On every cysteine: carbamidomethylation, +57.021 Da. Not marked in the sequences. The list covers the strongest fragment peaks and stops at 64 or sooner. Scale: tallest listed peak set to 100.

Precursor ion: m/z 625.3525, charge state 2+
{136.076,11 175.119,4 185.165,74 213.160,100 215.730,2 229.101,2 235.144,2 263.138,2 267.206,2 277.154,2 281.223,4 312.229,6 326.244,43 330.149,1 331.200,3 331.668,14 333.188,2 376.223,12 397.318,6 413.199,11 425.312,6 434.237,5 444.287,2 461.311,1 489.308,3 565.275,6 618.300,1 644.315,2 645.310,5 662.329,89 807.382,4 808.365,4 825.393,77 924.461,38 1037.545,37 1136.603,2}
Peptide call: LVLVYPMTTGR
Confidence: 99%
Runners-up: n/a
Modified residues: none
Elemental formula: C57H96N14O15S
Share of listed intensity explained: 96%
Bonds covered: 9 of 10
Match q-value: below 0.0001
Protein match: Anti-oxydant protein, AhpC/TSA family (FRAAL0302, Q0RTW8)
Protein's organism: Frankia alni
Observed mass: 1248.690 Da
Stretches of unproven order: T9-G10
Peak labels:
136.076 → Imm-Y
175.119 → y1
185.165 → a2
213.160 → b2
229.101 → internal PM
235.144 → internal VY-CO
263.138 → internal VY
312.229 → internal VLV
326.244 → b3
330.149 → internal PMT
331.668 → y6++
333.188 → y3
376.223 → internal LVY
397.318 → a4
413.199 → y7++
425.312 → b4
434.237 → y4
565.275 → y5
644.315 → y6-H2O
662.329 → y6
807.382 → y7-H2O
808.365 → y7-NH3
825.393 → y7
924.461 → y8
1037.545 → y9
1136.603 → y10

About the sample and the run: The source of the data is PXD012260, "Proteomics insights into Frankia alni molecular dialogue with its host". The sample comes from Frankia alni ACN14a. Sample details: strain: ACN14a. Proteins were subjected to digestion with trypsin. Note that the instrument was Q Exactive.